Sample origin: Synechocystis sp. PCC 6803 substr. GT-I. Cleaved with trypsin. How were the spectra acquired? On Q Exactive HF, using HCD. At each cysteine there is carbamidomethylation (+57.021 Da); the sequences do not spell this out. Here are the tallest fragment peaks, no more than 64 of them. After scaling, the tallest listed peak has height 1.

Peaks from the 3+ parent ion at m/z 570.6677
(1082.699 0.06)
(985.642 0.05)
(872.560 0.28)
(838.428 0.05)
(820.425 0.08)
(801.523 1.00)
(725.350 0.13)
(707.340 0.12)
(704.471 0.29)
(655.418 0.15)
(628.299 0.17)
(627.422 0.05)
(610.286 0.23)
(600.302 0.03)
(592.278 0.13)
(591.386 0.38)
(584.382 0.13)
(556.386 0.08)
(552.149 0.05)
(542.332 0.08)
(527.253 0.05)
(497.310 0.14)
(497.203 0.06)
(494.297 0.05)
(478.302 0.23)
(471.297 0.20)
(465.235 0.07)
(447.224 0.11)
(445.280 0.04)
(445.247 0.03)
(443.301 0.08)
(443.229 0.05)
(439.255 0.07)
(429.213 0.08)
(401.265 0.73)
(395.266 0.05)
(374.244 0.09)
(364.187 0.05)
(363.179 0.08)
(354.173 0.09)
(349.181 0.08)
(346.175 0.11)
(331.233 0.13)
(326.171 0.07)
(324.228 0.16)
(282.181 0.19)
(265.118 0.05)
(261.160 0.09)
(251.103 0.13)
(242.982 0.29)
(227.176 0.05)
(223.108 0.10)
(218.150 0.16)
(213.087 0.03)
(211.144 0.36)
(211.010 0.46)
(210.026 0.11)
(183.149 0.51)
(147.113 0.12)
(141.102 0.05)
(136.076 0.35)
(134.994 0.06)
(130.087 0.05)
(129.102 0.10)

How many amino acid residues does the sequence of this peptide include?
Number of residues: 15.

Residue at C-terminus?
The residue is lysine (K).

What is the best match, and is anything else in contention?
{"YSIYTPLAPLLFLAK": "99%"}

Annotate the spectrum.
147.113,y1
218.150,y2
331.233,y3
478.302,y4
591.386,y5
704.471,y6
801.523,y7
401.265,y7^2+
872.560,y8
985.642,y9
1082.699,y10
251.103,b2
364.187,b3
527.253,b4
628.299,b5
725.350,b6
838.428,b7
129.102,y1-H2O
130.087,y1-NH3
346.175,b3-H2O
610.286,b5-H2O
707.340,b6-H2O
820.425,b7-H2O
223.108,a2
600.302,a5
183.149,internal-PL-CO
211.144,internal-PL
227.176,internal-LL
261.160,internal-LF
265.118,internal-YT
282.181,internal-PLA
324.228,internal-PLL
374.244,internal-LLF
395.266,internal-LAPL
445.280,internal-LFLA
465.235,internal-SIYT
471.297,internal-PLLF
584.382,internal-PLLFL
655.418,internal-PLLFLA
136.076,immonium Y

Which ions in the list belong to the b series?
b2, b3, b4, b5, b6 and b7.

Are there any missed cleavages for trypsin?
No site was missed.

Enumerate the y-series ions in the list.
y1, y2, y3, y4, y5, y6, y7, y8, y9 and y10.

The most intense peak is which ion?
m/z 801.523 is due to y7, that is, the last 7 residues (PLLFLAK), charge 1+.